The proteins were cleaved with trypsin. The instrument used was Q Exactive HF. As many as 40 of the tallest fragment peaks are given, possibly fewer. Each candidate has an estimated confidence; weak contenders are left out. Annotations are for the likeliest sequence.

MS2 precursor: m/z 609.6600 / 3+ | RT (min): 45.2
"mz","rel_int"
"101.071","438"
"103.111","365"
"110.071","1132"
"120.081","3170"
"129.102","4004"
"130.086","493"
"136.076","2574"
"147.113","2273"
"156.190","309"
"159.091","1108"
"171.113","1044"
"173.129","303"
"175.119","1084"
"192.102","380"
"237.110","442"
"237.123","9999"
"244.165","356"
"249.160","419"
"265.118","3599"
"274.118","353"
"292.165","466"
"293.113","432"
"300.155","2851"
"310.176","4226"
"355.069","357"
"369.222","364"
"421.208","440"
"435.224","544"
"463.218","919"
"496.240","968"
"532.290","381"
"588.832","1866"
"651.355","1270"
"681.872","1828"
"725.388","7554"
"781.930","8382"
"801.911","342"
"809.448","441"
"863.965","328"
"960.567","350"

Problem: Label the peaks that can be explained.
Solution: y1 175.12, y3 369.22, y6 651.36, y9++ 532.29, y10++ 588.83, y11++ 681.87, y12++ 725.39, y13++ 781.93, b2 265.12, a2 237.12, int. SW 274.12, immonium Q 101.07, immonium Y 136.08, immonium W 159.09

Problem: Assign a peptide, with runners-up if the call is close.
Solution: TYLSWLQQRPGQPPR (firm)

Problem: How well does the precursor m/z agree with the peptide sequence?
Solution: The deviation from the calculated m/z of 609.6602 is -0.3 ppm.

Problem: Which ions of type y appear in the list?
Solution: y1, y3, y6, y9, y10, y11, y12 and y13.

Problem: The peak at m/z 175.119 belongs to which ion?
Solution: m/z 175.119 is identified as y1, representing the last residue (R), charge 1+.